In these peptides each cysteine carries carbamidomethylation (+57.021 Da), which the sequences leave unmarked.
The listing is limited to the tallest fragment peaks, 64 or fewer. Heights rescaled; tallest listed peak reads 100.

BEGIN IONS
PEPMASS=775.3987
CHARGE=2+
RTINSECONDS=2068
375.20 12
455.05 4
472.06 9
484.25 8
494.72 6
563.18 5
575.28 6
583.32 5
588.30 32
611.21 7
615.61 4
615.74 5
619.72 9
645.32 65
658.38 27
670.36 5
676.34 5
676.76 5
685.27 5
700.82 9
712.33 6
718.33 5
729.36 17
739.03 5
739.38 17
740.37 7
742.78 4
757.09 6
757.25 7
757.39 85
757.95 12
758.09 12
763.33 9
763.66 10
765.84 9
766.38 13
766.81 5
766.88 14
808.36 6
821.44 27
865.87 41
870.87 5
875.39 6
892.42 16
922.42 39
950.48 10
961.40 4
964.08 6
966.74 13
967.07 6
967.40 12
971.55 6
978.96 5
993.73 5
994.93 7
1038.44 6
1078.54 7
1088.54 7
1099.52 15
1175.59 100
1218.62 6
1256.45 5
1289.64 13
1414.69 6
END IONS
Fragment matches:
658.38  y6
821.44  y7 +Y
950.48  y8 +E
1078.54  y9 +Q
1175.59  y10 +P
588.30  y10++
1289.64  y11 +N
645.32  y11++
375.20  b3 +FLN
729.36  b6 +PQE
892.42  b7 +Y
1088.54  b9 +PV
712.33  b6-NH3
875.39  b7-NH3
766.88  prec-NH3++
Best candidate: FLNPQEYPVDLSK
Estimated probability: 99%
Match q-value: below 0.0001
Observed mass: 1548.783 Da
Order not shown by the fragments: F1-L2, P8-V9, D10-K13

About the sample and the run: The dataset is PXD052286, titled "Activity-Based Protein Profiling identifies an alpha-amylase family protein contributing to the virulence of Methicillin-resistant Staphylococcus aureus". The sample was sourced from Staphylococcus aureus. Experimental condition: strain: USA300 JE2; material: cells; medium: tryptic soy agar with 100 mM MgCl2; time: 24 h growth; extract: streptavidin enrichment of probe-labelled proteins. Proteins were digested with trypsin. MS/MS on LTQ Orbitrap, fragmentation by CID.